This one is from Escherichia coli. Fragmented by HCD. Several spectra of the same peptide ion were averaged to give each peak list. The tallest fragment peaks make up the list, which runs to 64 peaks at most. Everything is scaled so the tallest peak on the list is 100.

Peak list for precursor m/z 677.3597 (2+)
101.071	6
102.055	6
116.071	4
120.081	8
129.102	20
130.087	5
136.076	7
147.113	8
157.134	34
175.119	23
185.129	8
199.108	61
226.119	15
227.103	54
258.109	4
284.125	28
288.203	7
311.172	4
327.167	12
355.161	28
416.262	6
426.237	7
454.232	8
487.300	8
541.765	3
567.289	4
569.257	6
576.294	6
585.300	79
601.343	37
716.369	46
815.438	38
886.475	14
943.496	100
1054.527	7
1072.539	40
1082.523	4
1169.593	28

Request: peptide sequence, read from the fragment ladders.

The precursor has m/z 677.3597 and charge 2+, which gives a neutral mass of 1352.705 Da.

The y-ion series, read from the C-terminus, with a start of 19.018 (water plus a proton):
y1 175.119: +156.101 = R
y2 288.203: +113.084 = L/I
y3 416.262: +128.059 = Q
y4 487.300: +71.038 = A
y5 601.343: +114.043 = N
y6 716.369: +115.026 = D
y7 815.438: +99.069 = V
y8 886.475: +71.037 = A
y9 943.496: +57.021 = G
y10 1072.539: +129.043 = E
y11 1169.593: +97.054 = P
MH+ minus the last y ion: 184.12 = maybe A + L/I; order not shown

The steps fix <184.12>PEGAVDNAQLR, where a mass stands for residues that they leave open. Read L as L or I.

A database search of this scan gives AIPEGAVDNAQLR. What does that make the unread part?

Gap 184.12 -> AI (184.121)
Calculated mass 1352.705 Da; observed 1352.705 Da.

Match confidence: 0.99
Matched peaks:
- 101.071: imm(Q)
- 102.055: imm(E)
- 157.134: a2
- 175.119: y1
- 185.129: b2
- 199.108: int(PE-CO)
- 227.103: int(PE)
- 258.109: int(EGA)
- 284.125: int(PEG)
- 288.203: y2
- 355.161: int(PEGA)
- 416.262: y3
- 454.232: int(PEGAV)
- 487.300: y4
- 569.257: int(PEGAVD)
- 576.294: y11-H2O²⁺
- 585.300: y11²⁺
- 601.343: y5
- 716.369: y6
- 815.438: y7
- 886.475: y8
- 943.496: y9
- 1054.527: y10-H2O
- 1072.539: y10
- 1169.593: y11